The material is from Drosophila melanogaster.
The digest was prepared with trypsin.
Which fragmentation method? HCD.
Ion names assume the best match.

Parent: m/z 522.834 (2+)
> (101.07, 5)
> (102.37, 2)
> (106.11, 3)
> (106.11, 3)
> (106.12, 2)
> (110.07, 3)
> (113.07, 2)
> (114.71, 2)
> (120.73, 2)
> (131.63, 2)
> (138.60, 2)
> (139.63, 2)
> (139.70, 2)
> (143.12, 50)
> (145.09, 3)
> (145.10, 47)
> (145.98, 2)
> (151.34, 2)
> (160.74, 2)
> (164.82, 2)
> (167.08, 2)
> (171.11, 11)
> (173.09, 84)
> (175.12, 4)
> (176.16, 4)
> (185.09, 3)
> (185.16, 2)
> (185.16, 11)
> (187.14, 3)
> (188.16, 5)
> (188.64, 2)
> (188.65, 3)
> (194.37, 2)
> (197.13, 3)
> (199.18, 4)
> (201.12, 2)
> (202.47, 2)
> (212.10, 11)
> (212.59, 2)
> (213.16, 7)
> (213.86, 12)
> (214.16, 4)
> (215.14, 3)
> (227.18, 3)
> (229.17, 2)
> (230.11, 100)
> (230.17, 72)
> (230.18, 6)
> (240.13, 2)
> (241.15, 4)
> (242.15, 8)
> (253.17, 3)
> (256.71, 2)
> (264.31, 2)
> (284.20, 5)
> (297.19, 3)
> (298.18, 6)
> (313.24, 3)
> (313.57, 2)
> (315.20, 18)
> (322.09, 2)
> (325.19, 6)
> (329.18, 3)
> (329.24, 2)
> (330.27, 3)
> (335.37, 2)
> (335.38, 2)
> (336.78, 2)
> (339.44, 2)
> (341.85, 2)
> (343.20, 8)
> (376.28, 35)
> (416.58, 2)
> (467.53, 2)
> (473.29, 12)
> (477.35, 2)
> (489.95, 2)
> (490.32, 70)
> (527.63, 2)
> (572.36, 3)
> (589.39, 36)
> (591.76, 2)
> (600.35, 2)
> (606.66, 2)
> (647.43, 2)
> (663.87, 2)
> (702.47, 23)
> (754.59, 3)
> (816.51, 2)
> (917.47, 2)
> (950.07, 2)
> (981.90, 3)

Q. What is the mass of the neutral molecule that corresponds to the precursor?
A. 1043.653 Da, i.e. (m/z − 1.00728) × 2.

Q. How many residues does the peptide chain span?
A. The peptide is 8 residues long.

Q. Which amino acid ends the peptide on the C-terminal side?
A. Lysine, i.e. K.

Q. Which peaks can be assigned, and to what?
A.
y1	376.28
y2	490.32
y3	589.39
y4	702.47
b2	173.09
b3	230.11
b4	343.20
y2-17	473.29
y3-17	572.36
b3-18	212.10
b4-18	325.19
a2	145.10
a4	315.20
GI-28 internal	143.12
GI internal	171.11
LV-28 internal	185.16
IL-28 internal	199.18
LV internal	213.16
IL internal	227.18
AGI internal	242.15
GIL internal	284.20
cleaved tag	230.17

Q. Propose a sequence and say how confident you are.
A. TAGILVNK(+229.16), very high